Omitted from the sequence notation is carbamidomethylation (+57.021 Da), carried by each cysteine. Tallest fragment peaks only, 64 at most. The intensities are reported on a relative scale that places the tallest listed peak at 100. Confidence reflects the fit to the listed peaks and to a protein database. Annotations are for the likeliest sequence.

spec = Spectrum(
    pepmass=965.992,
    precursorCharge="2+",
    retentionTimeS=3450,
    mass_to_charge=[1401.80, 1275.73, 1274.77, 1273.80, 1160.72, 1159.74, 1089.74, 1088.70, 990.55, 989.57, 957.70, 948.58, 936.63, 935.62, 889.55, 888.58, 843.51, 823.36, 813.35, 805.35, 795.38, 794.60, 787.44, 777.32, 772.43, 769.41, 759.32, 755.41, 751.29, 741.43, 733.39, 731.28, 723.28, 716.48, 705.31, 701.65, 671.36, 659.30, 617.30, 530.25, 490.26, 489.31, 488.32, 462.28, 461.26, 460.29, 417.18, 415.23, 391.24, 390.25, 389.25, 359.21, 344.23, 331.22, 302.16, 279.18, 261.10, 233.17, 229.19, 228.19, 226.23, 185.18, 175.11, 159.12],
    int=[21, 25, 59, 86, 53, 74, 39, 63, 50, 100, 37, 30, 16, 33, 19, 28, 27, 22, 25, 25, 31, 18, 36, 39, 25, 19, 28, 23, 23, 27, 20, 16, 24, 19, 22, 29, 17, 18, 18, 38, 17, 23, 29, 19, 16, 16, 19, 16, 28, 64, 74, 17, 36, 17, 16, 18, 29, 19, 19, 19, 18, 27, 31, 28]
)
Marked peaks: 175.11 [y1], 359.21 [y3], 488.32 [y4], 617.30 [y5], 716.48 [y6], 787.44 [y7], 888.58 [y8], 989.57 [y9], 1088.70 [y10], 1159.74 [y11], 1273.80 [y12], 1401.80 [y13], 701.65 [y13 2+], 794.60 [y15 2+], 229.19 [b2], 344.23 [b3], 415.23 [b4], 530.25 [b5], 772.43 [b7], 843.51 [b8], 769.41 [y7-H2O], 755.41 [b7-NH3], 889.55 [y8 iso1], 990.55 [y9 iso1], 1089.74 [y10 iso1], 1160.72 [y11 iso1], 1274.77 [y12 iso1]
Leading candidate: LDDADKNAVTTAVEEALR, probability 0.99
Mods: none
Molecular formula: C80H135N23O32
Calculated monoisotopic mass: 1929.9643 Da
Share of listed intensity explained: 51%

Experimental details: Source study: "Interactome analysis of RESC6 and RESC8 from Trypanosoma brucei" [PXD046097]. This one is from Trypanosoma brucei. Conditions of this sample: strain: procyclic form 29-13; material: mitochondrial extract; extract: streptavidin pulldown of biotinylated proteins; genotype: RESC6-TurboID, RESC14 RNAi. Proteolysis: trypsin. These are HCD spectra acquired on Orbitrap Fusion Lumos. Fragment masses are of low resolution, good to about 0.5 m/z.